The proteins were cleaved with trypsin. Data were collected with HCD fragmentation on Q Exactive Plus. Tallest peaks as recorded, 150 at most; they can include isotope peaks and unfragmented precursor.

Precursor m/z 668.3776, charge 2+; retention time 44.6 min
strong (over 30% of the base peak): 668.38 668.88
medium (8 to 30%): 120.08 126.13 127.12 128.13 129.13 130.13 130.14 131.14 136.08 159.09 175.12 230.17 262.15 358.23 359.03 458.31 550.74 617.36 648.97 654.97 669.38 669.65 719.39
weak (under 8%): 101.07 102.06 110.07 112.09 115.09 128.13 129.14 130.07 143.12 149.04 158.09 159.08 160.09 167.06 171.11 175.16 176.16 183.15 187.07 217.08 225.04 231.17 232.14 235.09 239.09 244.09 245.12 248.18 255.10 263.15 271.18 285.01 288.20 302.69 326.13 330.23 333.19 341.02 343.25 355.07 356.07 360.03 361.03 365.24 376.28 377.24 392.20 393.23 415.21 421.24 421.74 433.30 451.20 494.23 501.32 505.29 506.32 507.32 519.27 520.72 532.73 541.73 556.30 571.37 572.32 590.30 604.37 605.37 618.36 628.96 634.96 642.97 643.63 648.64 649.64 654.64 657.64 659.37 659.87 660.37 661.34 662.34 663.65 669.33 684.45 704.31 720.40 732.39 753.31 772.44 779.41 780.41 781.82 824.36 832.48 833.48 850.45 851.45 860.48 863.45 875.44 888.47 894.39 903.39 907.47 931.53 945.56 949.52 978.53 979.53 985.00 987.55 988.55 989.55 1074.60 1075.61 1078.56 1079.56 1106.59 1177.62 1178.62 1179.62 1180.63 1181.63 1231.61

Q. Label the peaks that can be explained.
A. {"668.38": "prec²⁺", "668.88": "prec²⁺+i", "129.13": "tag reporter", "669.38": "prec²⁺+2i", "130.14": "tag reporter", "175.12": "y1", "262.15": "y2", "230.17": "cleaved tag", "131.14": "tag reporter", "126.13": "tag reporter", "617.36": "y5", "719.39": "b4", "127.12": "tag reporter", "130.13": "tag reporter", "128.13": "tag reporter", "120.08": "imm F", "358.23": "b1", "832.48": "b5", "720.40": "b4+i", "604.37": "b3", "158.09": "y1-NH3", "1074.60": "b7", "102.06": "imm E", "978.53": "y8", "618.36": "y5+i", "245.12": "y2-NH3", "659.87": "prec-NH3²⁺", "945.56": "b6", "112.09": "imm R-NH3", "505.29": "b2", "833.48": "b5+i", "330.23": "a1", "659.37": "prec-H2O²⁺", "1075.61": "b7+i", "129.14": "tag reporter", "263.15": "y2+i", "660.37": "prec-NH3²⁺+i", "128.13": "tag reporter", "605.37": "b3+i", "979.53": "y8+i", "732.39": "y6", "231.17": "cleaved tag+i", "101.07": "imm Q"}

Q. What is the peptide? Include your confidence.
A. [TMT6plex]-QFVDLLESR, almost certain

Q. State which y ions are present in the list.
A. y1, y2, y5, y6 and y8.

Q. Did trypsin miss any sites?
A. Missed sites: 0.

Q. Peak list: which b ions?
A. b1, b2, b3, b4, b5, b6 and b7.